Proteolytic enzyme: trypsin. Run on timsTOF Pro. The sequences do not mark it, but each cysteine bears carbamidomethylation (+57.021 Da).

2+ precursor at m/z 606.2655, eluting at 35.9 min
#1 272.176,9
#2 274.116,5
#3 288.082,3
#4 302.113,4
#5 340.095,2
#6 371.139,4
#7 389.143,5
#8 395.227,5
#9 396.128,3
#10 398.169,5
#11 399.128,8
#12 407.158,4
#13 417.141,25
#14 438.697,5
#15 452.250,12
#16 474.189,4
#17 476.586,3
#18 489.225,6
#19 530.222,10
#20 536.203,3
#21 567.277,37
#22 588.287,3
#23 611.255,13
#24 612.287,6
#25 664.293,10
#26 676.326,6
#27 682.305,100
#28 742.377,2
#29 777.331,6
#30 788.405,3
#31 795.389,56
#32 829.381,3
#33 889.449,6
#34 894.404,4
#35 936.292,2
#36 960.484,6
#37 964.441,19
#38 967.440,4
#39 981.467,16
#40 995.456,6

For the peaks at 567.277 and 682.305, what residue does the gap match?
The gap amounts to 115.028; the matching residue is aspartate (D) at residue mass 115.027.

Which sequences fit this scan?
DDWIDN[+0.9840]GFTK
ID confidence: very strong
Runners-up: none in contention

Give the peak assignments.
y3 395.227
y4 452.250
y5 567.277
y6 682.305
y7 795.389
y8 981.467
b3 417.141
b4 530.222
y6-H2O 664.293
y8-NH3 964.441
b3-H2O 399.128
a3 389.143
int. DW-CO 274.116
int. DN[+0.9840]G 288.082
int. DW 302.113

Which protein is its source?
TonB-dependent receptor (CCNA_02048, A0A0H3C9P0), residues 215 to 224.

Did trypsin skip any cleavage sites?
Zero.

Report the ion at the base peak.
You are looking at y6 at m/z 682.305, which corresponds to the last 6 residues (DNGFTK), charge 1+.